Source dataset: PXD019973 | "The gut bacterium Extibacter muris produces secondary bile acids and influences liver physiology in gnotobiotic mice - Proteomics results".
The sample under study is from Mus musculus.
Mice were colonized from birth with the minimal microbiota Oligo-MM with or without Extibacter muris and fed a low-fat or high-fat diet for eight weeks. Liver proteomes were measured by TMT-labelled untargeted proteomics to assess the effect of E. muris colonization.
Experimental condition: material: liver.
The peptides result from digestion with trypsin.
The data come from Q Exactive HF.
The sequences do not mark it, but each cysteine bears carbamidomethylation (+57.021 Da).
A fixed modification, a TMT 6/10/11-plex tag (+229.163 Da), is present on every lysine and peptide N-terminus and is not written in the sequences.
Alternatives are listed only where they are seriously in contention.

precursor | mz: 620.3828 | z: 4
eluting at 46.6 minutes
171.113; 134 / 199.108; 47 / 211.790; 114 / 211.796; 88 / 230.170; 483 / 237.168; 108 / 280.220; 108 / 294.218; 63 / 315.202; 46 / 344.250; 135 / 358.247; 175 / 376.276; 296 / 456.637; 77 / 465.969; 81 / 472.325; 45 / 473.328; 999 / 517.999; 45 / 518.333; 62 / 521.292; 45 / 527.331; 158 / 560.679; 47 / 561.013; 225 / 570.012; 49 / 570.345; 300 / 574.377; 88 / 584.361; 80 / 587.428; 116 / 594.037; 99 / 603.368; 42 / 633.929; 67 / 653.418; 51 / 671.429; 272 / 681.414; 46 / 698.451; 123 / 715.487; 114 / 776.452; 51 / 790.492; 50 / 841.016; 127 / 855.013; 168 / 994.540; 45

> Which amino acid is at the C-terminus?
Lysine, K.

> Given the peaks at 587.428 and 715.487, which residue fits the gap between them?
They sit 128.059 apart, and that matches glutamine (Q) (residue mass 128.059).

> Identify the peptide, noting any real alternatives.
KQPPKEPSEVPTPK
Certainty: confident, 99%

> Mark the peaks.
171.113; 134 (PT-CO internal) / 199.108; 47 (PT internal) / 211.790; 114 (unknown) / 211.796; 88 (unknown) / 230.170; 483 (intact tag) / 237.168; 108 (y2^2+) / 280.220; 108 (unknown) / 294.218; 63 (b1^2+) / 315.202; 46 (unknown) / 344.250; 135 (unknown) / 358.247; 175 (b2^2+) / 376.276; 296 (y1) / 456.637; 77 (unknown) / 465.969; 81 (b6^3+) / 472.325; 45 (unknown) / 473.328; 999 (y2) / 517.999; 45 (unknown) / 518.333; 62 (unknown) / 521.292; 45 (unknown) / 527.331; 158 (b8^3+) / 560.679; 47 (unknown) / 561.013; 225 (unknown) / 570.012; 49 (unknown) / 570.345; 300 (b9^3+) / 574.377; 88 (y3) / 584.361; 80 (PKE internal) / 587.428; 116 (b1) / 594.037; 99 (unknown) / 603.368; 42 (b10^3+) / 633.929; 67 (b5^2+) / 653.418; 51 (y4-H2O) / 671.429; 272 (y4) / 681.414; 46 (PPKE internal) / 698.451; 123 (b6^2+) / 715.487; 114 (b2) / 776.452; 51 (unknown) / 790.492; 50 (b8^2+) / 841.016; 127 (unknown) / 855.013; 168 (b9^2+) / 994.540; 45 (unknown)

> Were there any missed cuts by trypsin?
The peptide has 2, after K1 and K5.